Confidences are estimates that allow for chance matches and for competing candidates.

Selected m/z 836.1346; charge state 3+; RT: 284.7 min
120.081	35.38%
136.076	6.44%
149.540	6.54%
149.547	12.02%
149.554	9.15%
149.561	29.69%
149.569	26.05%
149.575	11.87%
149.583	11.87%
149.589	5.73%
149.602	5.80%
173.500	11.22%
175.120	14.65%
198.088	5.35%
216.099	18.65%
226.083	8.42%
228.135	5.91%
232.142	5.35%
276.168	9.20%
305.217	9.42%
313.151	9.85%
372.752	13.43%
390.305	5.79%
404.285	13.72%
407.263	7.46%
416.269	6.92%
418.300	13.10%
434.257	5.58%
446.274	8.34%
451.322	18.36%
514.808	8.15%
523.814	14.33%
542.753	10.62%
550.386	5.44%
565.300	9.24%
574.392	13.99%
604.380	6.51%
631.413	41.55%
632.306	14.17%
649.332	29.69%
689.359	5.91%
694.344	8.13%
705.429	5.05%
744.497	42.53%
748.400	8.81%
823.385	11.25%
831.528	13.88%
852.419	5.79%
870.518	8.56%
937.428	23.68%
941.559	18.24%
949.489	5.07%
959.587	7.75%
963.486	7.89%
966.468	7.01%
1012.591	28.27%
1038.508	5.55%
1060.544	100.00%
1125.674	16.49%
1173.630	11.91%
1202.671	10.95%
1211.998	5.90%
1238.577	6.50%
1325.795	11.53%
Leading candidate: [TMTpro]-VGLGISQSSSLLPSQVPFETR
Posterior probability: 0.99
PTMs: a TMTpro tag on the N-terminus
Calculated mass: 2505.3763 Da
Precursor mass error: +2.2 ppm
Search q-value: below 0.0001
Source protein: Phosphatidylinositol-3,5-bisphosphate 3-phosphatase MTMR3 (Mtmr3, Q8K296)
Precursor neutral mass: 2505.382 Da
Explained peaks:
1060.54	y9+
744.50	b5+
631.41	b4+
120.08	F immonium
649.33	y5+
216.10	int SQ
175.12	y1+
632.31	y5-NH3+
574.39	b3+
831.53	b6+
404.29	b1+
1173.63	y10+
1202.67	b10-H2O+
313.15	int PSQ
305.22	tag ion
276.17	y2+
748.40	y6+
963.49	y8+
959.59	b7+
228.14	int QV
198.09	int SQ-H2O
Likely also present: [TMTpro]-EMEENFALEAANYQDTIGR/3 at m/z 835.74, with y2+ 232.14, y4+ 446.27, b2+ 565.30, y6+ 689.36, b3+ 694.34, b4+ 823.39, y7+ 852.42, b5+ 937.43, y8+ 966.47

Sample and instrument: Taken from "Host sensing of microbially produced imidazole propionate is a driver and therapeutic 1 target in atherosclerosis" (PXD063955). Source organism: Mus musculus. Digestion of the proteins employed trypsin. Fragmentation: HCD; instrument: Orbitrap Fusion.